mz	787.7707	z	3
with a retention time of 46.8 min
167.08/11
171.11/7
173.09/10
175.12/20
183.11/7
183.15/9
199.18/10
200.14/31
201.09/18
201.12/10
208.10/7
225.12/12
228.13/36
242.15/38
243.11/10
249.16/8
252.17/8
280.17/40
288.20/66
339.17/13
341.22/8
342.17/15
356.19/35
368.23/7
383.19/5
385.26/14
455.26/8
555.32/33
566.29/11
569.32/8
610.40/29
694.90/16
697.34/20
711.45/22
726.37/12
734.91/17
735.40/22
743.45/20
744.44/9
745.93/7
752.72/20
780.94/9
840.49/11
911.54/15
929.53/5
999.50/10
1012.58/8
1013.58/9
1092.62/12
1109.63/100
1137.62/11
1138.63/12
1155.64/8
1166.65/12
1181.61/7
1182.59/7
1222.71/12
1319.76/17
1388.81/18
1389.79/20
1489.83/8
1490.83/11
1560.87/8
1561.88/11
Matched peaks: 175.12 [y1], 288.20 [y2], 385.26 [y3], 610.40 [y5], 711.45 [y6], 840.49 [y7], 911.54 [y8], 1012.58 [y9], 1109.63 [y10], 555.32 [y10++], 1222.71 [y11], 1319.76 [y12], 242.15 [b2], 356.19 [b3], 368.23 [y3-NH3], 1092.62 [y10-NH3], 694.90 [y13-H2O++], 225.12 [b2-NH3], 339.17 [b3-NH3], 566.29 [b5-NH3], 173.09 [TA internal], 200.14 [NI-CO internal], 201.09 [AE internal], 228.13 [NI internal], 243.11 [QN internal], 341.22 [INL internal], 342.17 [NIN internal], 455.26 [NINL internal], 1013.58 [y9 13C]
Leading candidate: LQNINLAM[Carbamidomethyl]SPLPTAETPKPLR
Reliability: low, 50%

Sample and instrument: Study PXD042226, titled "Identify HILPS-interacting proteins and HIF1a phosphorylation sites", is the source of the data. The sample is from Homo sapiens. Experimental condition: material: in vitro kinase reaction (recombinant GST-HIF1a); treatment: kinase: PLK1 K82R (kinase-dead control). The enzyme used for digestion was trypsin. The instrument in this experiment was Q Exactive; ions were fragmented by HCD.